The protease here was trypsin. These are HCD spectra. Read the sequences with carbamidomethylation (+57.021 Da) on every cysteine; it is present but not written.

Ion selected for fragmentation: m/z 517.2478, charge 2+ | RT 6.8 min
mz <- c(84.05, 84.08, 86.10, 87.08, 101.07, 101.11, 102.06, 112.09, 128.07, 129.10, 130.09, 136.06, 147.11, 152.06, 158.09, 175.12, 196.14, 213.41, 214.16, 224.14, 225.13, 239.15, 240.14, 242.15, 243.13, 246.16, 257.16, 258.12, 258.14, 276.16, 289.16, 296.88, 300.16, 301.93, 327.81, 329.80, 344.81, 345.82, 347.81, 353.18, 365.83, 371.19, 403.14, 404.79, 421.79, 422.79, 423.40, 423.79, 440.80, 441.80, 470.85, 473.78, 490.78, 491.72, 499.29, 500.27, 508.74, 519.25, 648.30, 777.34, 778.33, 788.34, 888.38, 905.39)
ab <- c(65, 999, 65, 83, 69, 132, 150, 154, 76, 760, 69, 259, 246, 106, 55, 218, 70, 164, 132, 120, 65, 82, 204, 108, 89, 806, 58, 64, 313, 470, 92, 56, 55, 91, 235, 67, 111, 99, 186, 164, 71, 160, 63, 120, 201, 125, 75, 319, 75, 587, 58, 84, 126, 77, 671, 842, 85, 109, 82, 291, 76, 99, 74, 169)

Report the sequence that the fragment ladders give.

The precursor at m/z 517.2478 with charge 2+ has a neutral mass of 1032.481 Da.

y ladder as read from the C-terminus, with water plus a proton (19.018) as the base:
y1 175.12: +156.10 = R
y2 246.16: +71.04 = A
y ion 519.25: +273.09 = residues left unassigned
y ion 648.30: +129.05 = E
y ion 777.34: +129.04 = E
y ion 905.39: +128.05 = Q
What is left from the last y ion to MH+: 128.10 = K

b ions: N-terminus first, starting mass one proton (1.007):
b2 257.16: +256.15 = a gap that could be K + Q
b ion 788.34: +531.18 = residues left unassigned
End of the b ladder to MH+ - H2O: 227.14 = a gap that could be A + R, or L/I + N, or Q + V

So far the sequence reads KQEE[gap 273.09]AR, with masses in place of the unread parts.

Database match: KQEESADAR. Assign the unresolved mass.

SAD weighs 273.096, for the gap of 273.09.
Calculated mass 1032.484 Da; observed 1032.481 Da.

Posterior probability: 99%
Interpreted peaks: 84.08 (imm(K-NH3)), 246.16 (y2+), 777.34 (y7+), 175.12 (y1+), 240.14 (b2-NH3+), 905.39 (y8+), 112.09 (imm(R-NH3)), 102.06 (imm(E)), 101.11 (a1+), 519.25 (y5+), 788.34 (b7+), 508.74 (precursor-NH3++), 648.30 (y6+), 239.15 (b2-H2O+), 888.38 (y8-NH3+), 101.07 (imm(Q)), 84.05 (imm(E-H2O)), 257.16 (b2+), 158.09 (y1-NH3+)